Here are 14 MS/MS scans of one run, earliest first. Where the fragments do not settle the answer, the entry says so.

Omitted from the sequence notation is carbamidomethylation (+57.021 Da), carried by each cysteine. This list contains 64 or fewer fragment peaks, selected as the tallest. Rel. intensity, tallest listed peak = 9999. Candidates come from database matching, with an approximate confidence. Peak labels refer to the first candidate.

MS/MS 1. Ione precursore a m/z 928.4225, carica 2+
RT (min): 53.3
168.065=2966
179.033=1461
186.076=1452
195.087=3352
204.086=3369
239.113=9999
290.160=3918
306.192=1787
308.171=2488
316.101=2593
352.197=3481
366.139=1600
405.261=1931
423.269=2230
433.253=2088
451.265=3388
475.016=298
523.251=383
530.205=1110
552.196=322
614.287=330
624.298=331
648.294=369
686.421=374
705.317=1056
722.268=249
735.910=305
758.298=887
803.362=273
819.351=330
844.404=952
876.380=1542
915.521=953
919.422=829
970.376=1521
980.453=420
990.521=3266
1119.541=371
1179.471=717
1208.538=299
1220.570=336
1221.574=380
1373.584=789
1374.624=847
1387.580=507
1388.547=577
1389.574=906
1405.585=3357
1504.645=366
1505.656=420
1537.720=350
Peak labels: 648.29 (y5), 705.32 (y6), 819.35 (y7), 876.38 (y8), 1179.47 (y11), 1405.59 (y13), 1504.65 (y14), 239.11 (b2), 352.20 (b3), 451.27 (b4), 980.45 (b9), 1208.54 (b12), 1387.58 (y13-H2O), 1388.55 (y13-NH3), 433.25 (b4-H2O), 423.27 (a4), 919.42 (precursor-H2O++), 530.21 (int(PESTD)), 1505.66 (y14 isotope)
Peptide call: HTIVPESTDGNGPDW(+31.99)AK
Conf.: 85%
Other candidates: something else (confidence 15%)
Molecular formula: C79H118N22O30
Order not shown by the fragments: H1-T2, P5-E6, S7-D9, P13-K17

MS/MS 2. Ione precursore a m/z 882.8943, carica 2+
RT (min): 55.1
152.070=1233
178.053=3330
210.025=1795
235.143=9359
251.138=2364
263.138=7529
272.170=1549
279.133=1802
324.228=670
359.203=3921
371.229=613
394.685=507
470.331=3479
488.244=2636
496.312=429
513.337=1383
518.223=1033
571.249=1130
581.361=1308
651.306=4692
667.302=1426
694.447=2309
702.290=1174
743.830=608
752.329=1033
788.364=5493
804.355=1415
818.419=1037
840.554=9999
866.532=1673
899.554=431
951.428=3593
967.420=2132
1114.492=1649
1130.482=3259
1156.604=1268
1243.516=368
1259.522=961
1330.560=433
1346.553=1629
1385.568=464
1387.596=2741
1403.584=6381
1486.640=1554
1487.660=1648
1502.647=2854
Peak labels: 272.17 (y2), 359.20 (y3), 488.24 (y4), 651.31 (y5), 804.36 (y6), 967.42 (y7), 1130.48 (y8), 1259.52 (y9), 1346.55 (y10), 1403.58 (y11), 702.29 (y11++), 1502.65 (y12), 263.14 (b2), 1114.49 (b9), 1385.57 (y11-H2O), 235.14 (a2)
Peptide call: VYVGSEYYH(+15.99)YESPR
Conf.: 30%
Other candidates: something else (confidence 70%)

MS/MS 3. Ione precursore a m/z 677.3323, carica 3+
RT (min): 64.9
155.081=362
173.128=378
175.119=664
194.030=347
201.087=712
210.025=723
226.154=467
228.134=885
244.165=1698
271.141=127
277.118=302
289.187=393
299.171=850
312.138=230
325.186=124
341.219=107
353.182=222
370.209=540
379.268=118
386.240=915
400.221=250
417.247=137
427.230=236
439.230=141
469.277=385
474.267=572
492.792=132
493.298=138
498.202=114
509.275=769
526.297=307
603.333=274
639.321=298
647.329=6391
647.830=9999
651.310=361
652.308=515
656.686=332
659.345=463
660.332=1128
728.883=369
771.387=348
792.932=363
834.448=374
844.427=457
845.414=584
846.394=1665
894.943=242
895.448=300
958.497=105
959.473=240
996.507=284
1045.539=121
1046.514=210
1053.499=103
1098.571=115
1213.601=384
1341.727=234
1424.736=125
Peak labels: 289.19 (y3), 417.25 (y4), 474.27 (y5), 660.33 (y7), 846.39 (y9), 959.47 (y10), 1046.51 (y11), 228.13 (b2), 299.17 (b3), 370.21 (b4), 469.28 (b5), 526.30 (b6), 400.22 (y4-NH3), 353.18 (b4-NH3), 509.28 (b6-NH3), 1053.50 (b11-H2O), 271.14 (int(QAA)), 325.19 (int(AVGP))
Peptide call: VQAAVGPMTESLGEGQ(+0.98)GQAAK
Conf.: 90%
Molecular formula: C84H140N24O32S
From protein: Apolipoprotein A-II (apoa2, A0A1S3N7Q2)
Order not shown by the fragments: V1-Q2, P7-E10, G13-E14, G15-Q16, A19-K21

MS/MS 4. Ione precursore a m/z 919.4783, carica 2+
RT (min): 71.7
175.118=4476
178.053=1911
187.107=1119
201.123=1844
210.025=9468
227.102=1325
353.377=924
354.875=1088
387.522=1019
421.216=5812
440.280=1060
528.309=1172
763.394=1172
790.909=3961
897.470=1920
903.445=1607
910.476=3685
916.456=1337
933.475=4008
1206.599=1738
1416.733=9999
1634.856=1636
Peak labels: 175.12 (y1), 933.48 (y8), 1206.60 (y10), 1416.73 (y12), 421.22 (b3), 916.46 (y8-NH3), 910.48 (precursor-NH3++), 201.12 (int(IS))
Peptide call: YTRPICIPCTISSIR at M+1
Conf.: 90%
Molecular formula: C79H133N23O23S2
From protein: C3/C5 convertase (LOC106569366, A0ABM3CUK0)
Order not shown by the fragments: Y1-R3, P4-I5, C6-I7, P8-I14

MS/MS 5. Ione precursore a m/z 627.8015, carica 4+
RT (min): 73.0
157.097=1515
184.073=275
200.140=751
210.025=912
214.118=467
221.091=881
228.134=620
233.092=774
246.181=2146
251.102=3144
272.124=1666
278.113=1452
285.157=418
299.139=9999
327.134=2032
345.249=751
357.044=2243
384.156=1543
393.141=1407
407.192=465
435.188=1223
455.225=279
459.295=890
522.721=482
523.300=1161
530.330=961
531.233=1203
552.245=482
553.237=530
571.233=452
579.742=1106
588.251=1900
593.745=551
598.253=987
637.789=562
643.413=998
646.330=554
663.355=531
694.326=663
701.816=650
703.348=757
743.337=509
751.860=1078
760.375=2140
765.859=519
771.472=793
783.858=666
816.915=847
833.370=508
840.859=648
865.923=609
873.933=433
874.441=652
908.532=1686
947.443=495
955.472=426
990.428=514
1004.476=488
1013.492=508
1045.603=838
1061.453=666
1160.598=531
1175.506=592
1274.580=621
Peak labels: 246.18 (y2), 345.25 (y3), 459.30 (y4), 530.33 (y5), 643.41 (y6), 771.47 (y7), 908.53 (y8), 523.30 (y9++), 646.33 (y11++), 703.35 (y12++), 760.38 (y13++), 816.92 (y14++), 873.93 (y15++), 955.47 (y16++), 327.13 (b2), 384.16 (b3), 598.25 (b5), 751.86 (y13-NH3++), 1004.48 (y17-NH3++), 299.14 (a2), 157.10 (int(GV)), 200.14 (int(NI-CO)), 214.12 (int(NV)), 221.09 (int(YG)), 228.13 (int(NI)), 272.12 (int(GVD)), 278.11 (int(YN)), 285.16 (int(ANV)), 393.14 (int(DYN)), 435.19 (int(YGVD)), 874.44 (y15++ isotope)
Peptide call: YYGVDYNINNMDHHQLANVVK at M+1
Conf.: 99%
Molecular formula: C111H163N31O34S
From protein: Uncharacterized protein (LOC106570873, A0ABM3CXL7)
Order not shown by the fragments: V4-D5, M11-D12, V20-K21

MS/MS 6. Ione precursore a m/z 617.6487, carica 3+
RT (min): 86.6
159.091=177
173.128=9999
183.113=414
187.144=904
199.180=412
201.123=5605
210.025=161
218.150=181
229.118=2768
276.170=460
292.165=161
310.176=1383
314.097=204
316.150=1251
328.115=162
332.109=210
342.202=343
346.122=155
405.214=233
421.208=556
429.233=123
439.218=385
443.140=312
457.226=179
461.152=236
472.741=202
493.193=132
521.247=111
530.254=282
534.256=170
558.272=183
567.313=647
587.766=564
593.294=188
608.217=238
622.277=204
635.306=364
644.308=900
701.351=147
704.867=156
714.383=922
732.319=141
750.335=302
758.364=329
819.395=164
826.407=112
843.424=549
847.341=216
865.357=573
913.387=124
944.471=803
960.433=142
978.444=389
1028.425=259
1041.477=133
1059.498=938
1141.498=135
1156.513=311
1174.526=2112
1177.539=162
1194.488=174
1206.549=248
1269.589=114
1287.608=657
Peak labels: none made
Peptide call: unassigned

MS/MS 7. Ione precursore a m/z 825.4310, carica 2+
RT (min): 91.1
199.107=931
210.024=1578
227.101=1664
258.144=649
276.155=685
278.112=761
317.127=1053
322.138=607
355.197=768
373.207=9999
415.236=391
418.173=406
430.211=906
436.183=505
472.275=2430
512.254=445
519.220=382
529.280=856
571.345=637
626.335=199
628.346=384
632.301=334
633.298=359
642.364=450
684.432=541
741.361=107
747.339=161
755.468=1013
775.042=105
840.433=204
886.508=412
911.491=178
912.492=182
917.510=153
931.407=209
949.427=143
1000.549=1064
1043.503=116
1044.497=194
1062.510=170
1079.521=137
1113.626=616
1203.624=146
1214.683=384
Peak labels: 276.16 (y2), 373.21 (y3), 472.28 (y4), 571.35 (y5), 684.43 (y6), 755.47 (y7), 886.51 (y8), 1000.55 (y9), 1113.63 (y10), 1214.68 (y11), 322.14 (b3), 436.18 (b4), 1079.52 (b10), 258.14 (y2-H2O), 355.20 (y3-H2O), 418.17 (b4-H2O), 519.22 (b5-H2O), 632.30 (b6-H2O), 633.30 (b6-NH3), 747.34 (b7-NH3), 199.11 (int(PE-CO)), 227.10 (int(PE)), 278.11 (int(YN)), 317.13 (int(NMA)), 415.24 (int(MALV)), 430.21 (int(LNMA))
Peptide call: TGYNTLNMALVVPEK
Conf.: 99%
Molecular formula: C73H120N18O23S
Order not shown by the fragments: T1-Y3, E14-K15

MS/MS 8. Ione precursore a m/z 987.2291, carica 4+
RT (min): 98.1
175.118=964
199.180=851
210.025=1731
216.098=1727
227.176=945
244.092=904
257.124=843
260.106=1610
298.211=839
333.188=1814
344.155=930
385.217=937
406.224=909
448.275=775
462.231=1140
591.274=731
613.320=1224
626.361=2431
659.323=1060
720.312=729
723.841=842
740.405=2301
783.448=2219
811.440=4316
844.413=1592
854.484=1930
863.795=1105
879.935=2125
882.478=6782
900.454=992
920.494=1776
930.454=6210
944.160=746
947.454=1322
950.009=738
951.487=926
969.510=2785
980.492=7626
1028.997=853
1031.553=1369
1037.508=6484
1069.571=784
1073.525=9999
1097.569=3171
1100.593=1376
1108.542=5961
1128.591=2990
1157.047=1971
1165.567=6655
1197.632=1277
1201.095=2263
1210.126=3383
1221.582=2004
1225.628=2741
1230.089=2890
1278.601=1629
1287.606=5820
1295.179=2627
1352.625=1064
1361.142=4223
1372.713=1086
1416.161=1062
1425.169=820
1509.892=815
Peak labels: 175.12 (y1), 333.19 (y3), 462.23 (y4), 591.27 (y5), 720.31 (y6), 947.45 (y8), 659.32 (y11++), 723.84 (y12++), 844.41 (y14++), 879.94 (y15++), 930.45 (y16++), 1037.51 (y18++), 1108.54 (y20++), 1165.57 (y21++), 1230.09 (y22++), 1287.61 (y23++), 1361.14 (y24++), 1425.17 (y25++), 385.22 (b3), 626.36 (b5), 740.41 (b6), 811.44 (b7), 406.22 (b7++), 882.48 (b8), 969.51 (b9), 1097.57 (b10), 1225.63 (b11), 613.32 (b11++), 1372.71 (b12), 1029.00 (y18-NH3++), 1157.05 (y21-NH3++), 1221.58 (y22-NH3++), 1278.60 (y23-H2O++), 1352.63 (y24-NH3++), 1416.16 (y25-H2O++), 951.49 (b9-H2O), 783.45 (a7), 854.48 (a8), 1069.57 (a10), 1197.63 (a11), 216.10 (int(SQ)), 244.09 (int(EN)), 257.12 (int(QQ)), 344.16 (int(SQQ))
Peptide call: LRDIQNAASQQFN(+0.98)ENAADVTALQEQLEAREEESAR
Conf.: 55%
Other candidates: LRDIQNAASQQFNENAADVTALQEQLEAREEESAR at M+1 (confidence 30%); something else (confidence 15%)
Either deamidation, or the instrument picked a heavier isotope.
From protein: Leucine-rich repeat-containing protein DDB_G0290503 isoform X1 (LOC106569441, A0ABM3CUI0)

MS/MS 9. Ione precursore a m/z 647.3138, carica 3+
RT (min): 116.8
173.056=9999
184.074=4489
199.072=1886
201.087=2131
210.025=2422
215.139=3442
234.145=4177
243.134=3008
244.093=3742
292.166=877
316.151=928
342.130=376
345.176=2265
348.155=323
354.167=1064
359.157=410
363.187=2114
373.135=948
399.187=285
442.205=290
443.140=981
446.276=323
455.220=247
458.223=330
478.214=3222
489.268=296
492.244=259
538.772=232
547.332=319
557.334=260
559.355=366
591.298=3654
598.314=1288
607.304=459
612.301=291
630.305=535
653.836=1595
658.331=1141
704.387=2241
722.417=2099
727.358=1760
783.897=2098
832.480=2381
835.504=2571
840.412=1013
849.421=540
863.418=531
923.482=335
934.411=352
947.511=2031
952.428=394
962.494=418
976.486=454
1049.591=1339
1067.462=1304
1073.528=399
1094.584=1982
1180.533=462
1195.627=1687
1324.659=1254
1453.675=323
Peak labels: 234.15 (y2), 363.19 (y3), 478.21 (y4), 591.30 (y5), 704.39 (y6), 832.48 (y7), 947.51 (y8), 1094.58 (y9), 1195.63 (y10), 598.31 (y10++), 1324.66 (y11), 727.36 (y12++), 783.90 (y13++), 173.06 (b2), 244.09 (b3), 373.14 (b4), 345.18 (y3-H2O), 653.84 (y11-H2O++), 201.09 (int(AE)), 215.14 (int(EL-CO)), 243.13 (int(EL)), 492.24 (int(TFDK))
Peptide call: DGAELEETFDKIIDESK at M+1
Conf.: 99%
Molecular formula: C83H131N19O34
From protein: C3/C5 convertase (LOC106602980, A0A1S3RH23)
Order not shown by the fragments: D1-G2, S16-K17

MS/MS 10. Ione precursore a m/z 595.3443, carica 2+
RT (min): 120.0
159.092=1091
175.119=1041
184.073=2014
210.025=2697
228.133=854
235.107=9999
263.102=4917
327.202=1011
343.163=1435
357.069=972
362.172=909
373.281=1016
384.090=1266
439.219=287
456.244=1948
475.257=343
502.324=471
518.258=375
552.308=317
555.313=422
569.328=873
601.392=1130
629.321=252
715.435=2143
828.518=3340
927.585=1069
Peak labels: 373.28 (y3), 502.32 (y4), 601.39 (y5), 715.44 (y6), 828.52 (y7), 927.59 (y8), 263.10 (b2), 362.17 (b3), 475.26 (b4), 235.11 (a2), 228.13 (int(LN)), 327.20 (int(VLN)), 343.16 (int(NVE)), 456.24 (int(LNVE))
Peptide call: N(+0.98)FVLNVELIK
Conf.: 98%
Molecular formula: C56H92N12O16
From protein: LOW QUALITY PROTEIN: complement C3 (LOC106586139, A0A1S3PMF1)
Order not shown by the fragments: N1-F2, L8-K10

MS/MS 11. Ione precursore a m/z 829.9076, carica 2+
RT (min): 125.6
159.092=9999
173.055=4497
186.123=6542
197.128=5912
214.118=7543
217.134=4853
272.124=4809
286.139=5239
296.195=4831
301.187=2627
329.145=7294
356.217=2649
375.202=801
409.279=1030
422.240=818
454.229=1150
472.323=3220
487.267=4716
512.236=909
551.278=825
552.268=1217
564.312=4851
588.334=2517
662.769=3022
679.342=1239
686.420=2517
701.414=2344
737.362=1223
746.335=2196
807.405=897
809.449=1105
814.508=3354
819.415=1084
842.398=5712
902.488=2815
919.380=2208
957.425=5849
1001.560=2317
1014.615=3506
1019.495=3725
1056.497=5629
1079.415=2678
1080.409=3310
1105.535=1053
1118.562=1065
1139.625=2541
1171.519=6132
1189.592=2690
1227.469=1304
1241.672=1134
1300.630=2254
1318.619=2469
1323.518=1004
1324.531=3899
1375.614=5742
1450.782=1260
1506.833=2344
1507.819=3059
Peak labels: 564.31 (y4), 679.34 (y5), 842.40 (y6), 957.43 (y7), 1056.50 (y8), 1171.52 (y9), 1318.62 (y10), 1375.61 (y11), 375.20 (int(GIGF))
Peptide call: LGIGFDVDYDFLER
Conf.: 99%
Molecular formula: C77H111N17O24
Order not shown by the fragments: L1-I3, F11-R14

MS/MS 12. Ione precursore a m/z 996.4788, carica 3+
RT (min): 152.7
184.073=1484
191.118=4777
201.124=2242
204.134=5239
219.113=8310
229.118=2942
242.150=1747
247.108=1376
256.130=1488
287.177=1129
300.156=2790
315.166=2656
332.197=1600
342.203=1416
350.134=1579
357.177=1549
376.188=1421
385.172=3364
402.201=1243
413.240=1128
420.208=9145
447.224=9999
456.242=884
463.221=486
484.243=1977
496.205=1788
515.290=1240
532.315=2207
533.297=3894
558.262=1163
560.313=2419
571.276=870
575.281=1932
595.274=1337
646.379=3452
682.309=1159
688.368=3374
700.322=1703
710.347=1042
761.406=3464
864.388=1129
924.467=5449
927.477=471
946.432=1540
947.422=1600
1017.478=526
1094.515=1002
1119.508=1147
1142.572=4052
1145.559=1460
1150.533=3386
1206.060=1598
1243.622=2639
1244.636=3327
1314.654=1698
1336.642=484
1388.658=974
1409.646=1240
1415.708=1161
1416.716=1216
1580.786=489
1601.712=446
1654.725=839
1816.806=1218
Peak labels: 204.13 (y2), 420.21 (y4), 533.30 (y5), 646.38 (y6), 761.41 (y7), 924.47 (y8), 1142.57 (y10), 1243.62 (y11), 1314.65 (y12), 1415.71 (y13), 1150.53 (y21++), 219.11 (b2), 332.20 (b3), 447.22 (b4), 560.31 (b5), 688.37 (b6), 1409.65 (b13), 315.17 (y3-H2O), 402.20 (y4-H2O), 1206.06 (y22-NH3++), 191.12 (a2), 532.32 (a5), 201.12 (int(LS)), 229.12 (int(LD)), 242.15 (int(IQ)), 256.13 (int(PTG)), 300.16 (int(ALD)), 342.20 (int(LDI)), 350.13 (int(AYD)), 357.18 (int(DIQ)), 385.17 (int(PTGE)), 413.24 (int(ALDI)), 463.22 (int(AYDL)), 484.24 (int(PTGEV)), 571.28 (int(PTGEVS)), 1244.64 (y11 isotope), 1416.72 (y13 isotope)
Peptide call: FALDIQPTGEVSEYTATFAYDLLSEGK, carrying a sodium ion in place of a proton (+21.982 Da) at an undetermined site
Conf.: 90%
From protein: Apolipoprotein B-100 (LOC106571178, A0A1S3M854)

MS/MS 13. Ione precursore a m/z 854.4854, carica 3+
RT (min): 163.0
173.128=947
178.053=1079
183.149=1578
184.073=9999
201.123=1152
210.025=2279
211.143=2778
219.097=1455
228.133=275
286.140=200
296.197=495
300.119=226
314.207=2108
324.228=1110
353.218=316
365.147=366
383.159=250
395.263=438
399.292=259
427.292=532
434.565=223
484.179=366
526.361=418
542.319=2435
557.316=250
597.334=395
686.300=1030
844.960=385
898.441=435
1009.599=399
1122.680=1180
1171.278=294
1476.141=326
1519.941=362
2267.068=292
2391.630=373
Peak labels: 219.10 (y2), 542.32 (y5), 201.12 (b2), 314.21 (b3), 427.29 (b4), 526.36 (b5), 1009.60 (b10), 1122.68 (b11), 296.20 (b3-H2O), 173.13 (a2), 286.14 (int(LGD)), 300.12 (int(PDS)), 324.23 (int(PLI)), 395.26 (int(PLIA))
Peptide call: SLILVGLAQNLPDSTLGDLVPLIAE
Conf.: 90%
Molecular formula: C116H197N27O37
Order not shown by the fragments: S1-L2, G6-N10, P12-V20, P21-I23, A24-E25

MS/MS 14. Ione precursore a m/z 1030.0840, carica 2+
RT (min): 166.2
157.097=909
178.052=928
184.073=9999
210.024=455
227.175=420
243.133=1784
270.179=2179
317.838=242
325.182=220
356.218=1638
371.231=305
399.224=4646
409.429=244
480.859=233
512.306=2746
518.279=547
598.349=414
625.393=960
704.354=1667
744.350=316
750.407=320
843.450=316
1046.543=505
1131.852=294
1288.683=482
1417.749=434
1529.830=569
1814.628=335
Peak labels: 157.10 (b2), 270.18 (b3), 399.22 (b4), 512.31 (b5), 625.39 (b6), 1417.75 (y13-NH3), 1529.83 (y14-H2O), 356.22 (int(LEL))
Peptide call: GVLELIDSIPLPESRPAPR
Conf.: 70%
Other candidates: something else (confidence 30%)

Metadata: The biological source of the sample is Salmo salar. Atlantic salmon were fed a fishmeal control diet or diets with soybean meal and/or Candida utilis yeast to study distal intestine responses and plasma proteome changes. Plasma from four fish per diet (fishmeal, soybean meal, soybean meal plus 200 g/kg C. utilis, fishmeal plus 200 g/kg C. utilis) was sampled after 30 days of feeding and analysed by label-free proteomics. Recorded for this sample: material: blood plasma. Proteolysis was carried out with trypsin. MS/MS acquired on Q Exactive.